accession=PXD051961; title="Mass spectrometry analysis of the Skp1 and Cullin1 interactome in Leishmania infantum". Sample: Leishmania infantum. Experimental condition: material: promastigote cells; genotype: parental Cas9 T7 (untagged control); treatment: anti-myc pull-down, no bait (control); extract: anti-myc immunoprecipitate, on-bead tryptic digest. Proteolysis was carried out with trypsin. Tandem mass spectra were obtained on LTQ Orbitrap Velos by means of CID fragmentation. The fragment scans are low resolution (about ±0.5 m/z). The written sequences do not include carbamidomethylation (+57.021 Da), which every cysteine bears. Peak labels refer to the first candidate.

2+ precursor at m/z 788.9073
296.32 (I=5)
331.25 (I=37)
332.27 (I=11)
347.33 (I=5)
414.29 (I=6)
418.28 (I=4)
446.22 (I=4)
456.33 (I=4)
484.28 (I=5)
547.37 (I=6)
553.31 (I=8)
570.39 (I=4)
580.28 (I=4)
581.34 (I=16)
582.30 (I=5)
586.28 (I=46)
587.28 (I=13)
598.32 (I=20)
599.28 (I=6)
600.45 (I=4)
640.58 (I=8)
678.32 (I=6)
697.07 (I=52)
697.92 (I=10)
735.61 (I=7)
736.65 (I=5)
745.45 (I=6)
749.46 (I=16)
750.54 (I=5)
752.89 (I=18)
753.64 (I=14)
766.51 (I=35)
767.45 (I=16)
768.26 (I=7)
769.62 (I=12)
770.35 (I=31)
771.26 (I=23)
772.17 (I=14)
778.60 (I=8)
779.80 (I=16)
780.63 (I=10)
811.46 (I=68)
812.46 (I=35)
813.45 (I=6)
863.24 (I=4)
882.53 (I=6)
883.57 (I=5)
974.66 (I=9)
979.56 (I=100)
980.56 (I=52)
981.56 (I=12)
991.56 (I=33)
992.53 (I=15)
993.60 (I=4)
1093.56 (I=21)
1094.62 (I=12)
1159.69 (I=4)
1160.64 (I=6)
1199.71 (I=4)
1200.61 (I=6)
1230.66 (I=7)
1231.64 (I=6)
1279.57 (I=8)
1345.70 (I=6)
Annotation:
m/z 347.33: y3
m/z 418.28: y4
m/z 586.28: y6
m/z 811.46: y8
m/z 882.53: y9
m/z 979.56: y10
m/z 1093.56: y11
m/z 547.37: y11²⁺
m/z 1279.57: y13
m/z 640.58: y13²⁺
m/z 697.07: y14²⁺
m/z 753.64: y15²⁺
m/z 484.28: b5
m/z 598.32: b6
m/z 766.51: b8
m/z 991.56: b10
m/z 1159.69: b12
m/z 1230.66: b13
m/z 1345.70: b14
m/z 580.28: b6-H2O
m/z 581.34: b6-NH3
m/z 678.32: b7-NH3
m/z 749.46: b8-NH3
m/z 456.33: a5
m/z 570.39: a6
m/z 779.80: prec-H2O²⁺
m/z 582.30: b6-NH3 iso1
m/z 587.28: y6 iso1
m/z 599.28: b6 iso1
m/z 750.54: b8-NH3 iso1
m/z 767.45: b8 iso1
m/z 812.46: y8 iso1
m/z 980.56: y10 iso1
m/z 992.53: b10 iso1
m/z 1094.62: y11 iso1
m/z 1231.64: b13 iso1
Proposed sequence: AILGENPAPQPAADGR (confident, 99%)
Molecular formula: C67H109N21O23
Calculated monoisotopic mass: 1575.8005 Da
Intensity explained: 71%
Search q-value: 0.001
Protein's organism: Leishmania infantum
Neutral mass: 1575.800 Da
Stretches of unproven order: G4-E5, P9-Q10, P11-A12, G15-R16